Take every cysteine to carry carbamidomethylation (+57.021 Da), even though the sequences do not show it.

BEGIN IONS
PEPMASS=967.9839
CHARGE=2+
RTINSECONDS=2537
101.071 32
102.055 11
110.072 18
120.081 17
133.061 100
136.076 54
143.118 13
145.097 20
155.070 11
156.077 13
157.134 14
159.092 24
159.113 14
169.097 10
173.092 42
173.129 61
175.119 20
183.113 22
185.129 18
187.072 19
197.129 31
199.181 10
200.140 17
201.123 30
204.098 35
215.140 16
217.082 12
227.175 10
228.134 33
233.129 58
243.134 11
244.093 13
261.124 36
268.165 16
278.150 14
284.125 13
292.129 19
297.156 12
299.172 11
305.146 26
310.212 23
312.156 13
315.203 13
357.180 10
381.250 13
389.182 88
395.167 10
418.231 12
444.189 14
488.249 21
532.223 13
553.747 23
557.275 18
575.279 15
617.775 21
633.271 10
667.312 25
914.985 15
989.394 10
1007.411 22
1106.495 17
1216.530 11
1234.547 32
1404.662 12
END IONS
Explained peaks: 133.061: y_1; 204.098: y_2; 305.146: y_3; 418.231: y_4; 201.123: b_2; 532.223: b_5; 633.271: b_6; 1007.411: b_10; 1106.495: b_11; 1234.547: b_12; 1404.662: b_14; 187.072: y_2-NH3; 183.113: b_2-H2O; 989.394: b_10-H2O; 1216.530: b_12-H2O; 173.129: a_2; 299.172: QVA internal; 357.180: EVQ internal; 101.071: immonium Q; 102.055: immonium E
Match: LSDTDTGSTEVQVALLTAN 99%
Theoretical neutral mass: 1933.9480 Da
Explained intensity: 35%
Cleavages seen: 11 of 18
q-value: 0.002
From protein: Small ribosomal subunit protein uS15 (rpsO, A0A177MGK4)
Peptide ends: one end was not made by the enzyme

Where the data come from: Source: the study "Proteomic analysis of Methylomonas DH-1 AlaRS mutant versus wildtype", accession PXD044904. Organism(s): Methylomonas sp. Sample details: strain: DH-1; material: cells; medium: nitrate mineral salts medium with 20% methane. The digest was prepared with trypsin. Recorded with HCD fragmentation (instrument: Q Exactive Plus).